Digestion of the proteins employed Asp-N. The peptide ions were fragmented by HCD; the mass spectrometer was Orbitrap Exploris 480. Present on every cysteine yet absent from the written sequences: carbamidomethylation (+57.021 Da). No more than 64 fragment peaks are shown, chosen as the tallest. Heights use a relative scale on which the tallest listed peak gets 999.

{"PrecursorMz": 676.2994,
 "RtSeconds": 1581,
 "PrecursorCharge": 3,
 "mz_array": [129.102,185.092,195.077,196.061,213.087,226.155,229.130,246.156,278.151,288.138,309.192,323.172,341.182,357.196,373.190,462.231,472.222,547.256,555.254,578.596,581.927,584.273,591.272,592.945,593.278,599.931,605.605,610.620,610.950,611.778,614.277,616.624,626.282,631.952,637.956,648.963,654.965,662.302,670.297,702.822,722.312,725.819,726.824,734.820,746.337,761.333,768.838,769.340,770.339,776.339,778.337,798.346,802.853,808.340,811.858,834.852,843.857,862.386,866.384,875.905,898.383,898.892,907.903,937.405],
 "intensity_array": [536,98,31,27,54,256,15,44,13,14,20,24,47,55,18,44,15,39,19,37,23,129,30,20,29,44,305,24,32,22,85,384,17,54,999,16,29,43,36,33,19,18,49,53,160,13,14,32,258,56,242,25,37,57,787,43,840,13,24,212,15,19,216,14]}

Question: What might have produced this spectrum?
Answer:
1) DPKM[+15.9949]SETERQSMESERA - 98%

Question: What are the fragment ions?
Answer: 246.156 y2, 462.231 y4, 591.272 y5, 722.312 y6, 937.405 y8, 547.256 y9^2, 611.778 y10^2, 662.302 y11^2, 726.824 y12^2, 770.339 y13^2, 843.857 y14^2, 907.903 y15^2, 605.605 y15^3, 637.956 y16^3, 213.087 b2, 341.182 b3, 229.130 y2-NH3, 761.333 y13-H2O^2, 811.858 y14-CH4SO^2, 834.852 y14-H2O^2, 875.905 y15-CH4SO^2, 898.892 y15-H2O^2, 195.077 b2-H2O, 323.172 b3-H2O, 185.092 a2, 654.965 precursor-CH4SO^3, 670.297 precursor-H2O^3, 373.190 int PKM[+15.9949]